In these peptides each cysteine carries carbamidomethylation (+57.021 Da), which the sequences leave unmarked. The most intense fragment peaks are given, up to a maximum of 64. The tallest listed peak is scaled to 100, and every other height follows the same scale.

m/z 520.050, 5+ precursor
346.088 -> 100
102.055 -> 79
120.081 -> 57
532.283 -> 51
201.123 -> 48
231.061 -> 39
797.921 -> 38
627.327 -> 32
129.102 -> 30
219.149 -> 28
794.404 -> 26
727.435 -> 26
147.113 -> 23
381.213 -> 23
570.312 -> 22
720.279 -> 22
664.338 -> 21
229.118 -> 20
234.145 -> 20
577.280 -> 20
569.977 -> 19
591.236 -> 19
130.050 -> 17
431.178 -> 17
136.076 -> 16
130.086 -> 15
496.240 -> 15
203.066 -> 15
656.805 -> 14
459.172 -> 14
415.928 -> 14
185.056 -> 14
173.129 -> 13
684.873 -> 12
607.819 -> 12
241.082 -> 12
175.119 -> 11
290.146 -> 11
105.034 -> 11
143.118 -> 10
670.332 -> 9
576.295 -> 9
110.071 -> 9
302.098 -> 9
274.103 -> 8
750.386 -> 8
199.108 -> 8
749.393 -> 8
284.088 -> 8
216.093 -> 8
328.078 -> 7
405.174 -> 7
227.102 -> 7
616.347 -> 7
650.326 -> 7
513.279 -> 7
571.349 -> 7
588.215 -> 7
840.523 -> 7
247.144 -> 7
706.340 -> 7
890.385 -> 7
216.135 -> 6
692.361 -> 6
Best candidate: DDDIEEGDLPEHKRPSAPVDFSK [confident]
Formula: C111H170N30O42; Matched intensity: 65%; Protein match: LRP chaperone MESD (MESD, Q14696); Species: Homo sapiens; Precursor neutral mass: 2595.214 Da; Order not shown by the fragments: G7-D8, K13-A17, P18-V19
Ions assigned: 147.113 y1 | 234.145 y2 | 381.213 y3 | 496.240 y4 | 692.361 y6 | 616.347 y11(2+) | 684.873 y12(2+) | 749.393 y13(2+) | 797.921 y14(2+) | 532.283 y14(3+) | 569.977 y15(3+) | 627.327 y17(3+) | 231.061 b2 | 346.088 b3 | 459.172 b4 | 588.215 b5 | 129.102 y1-18 | 130.086 y1-17 | 216.135 y2-18 | 328.078 b3-18 | 203.066 a2 | 431.178 a4 | 199.108 internal-PE-28 | 201.123 internal-DI-28 | 227.102 internal-PE | 229.118 internal-DI | 284.088 internal-EGD-18 | 302.098 internal-EGD | 102.055 immonium E | 110.071 immonium H | 120.081 immonium F | 570.312 y15(3+) iso1

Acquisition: Material from Homo sapiens was analysed. Experimental condition: material: formalin-fixed paraffin-embedded tumor tissue; clinical group: diffuse large B-cell lymphoma; mixed: patient tumor and super-SILAC cell line standard; extract: tryptic peptides, strong anion exchange fractionation. Proteolysis was carried out with trypsin. The fragments were produced by HCD.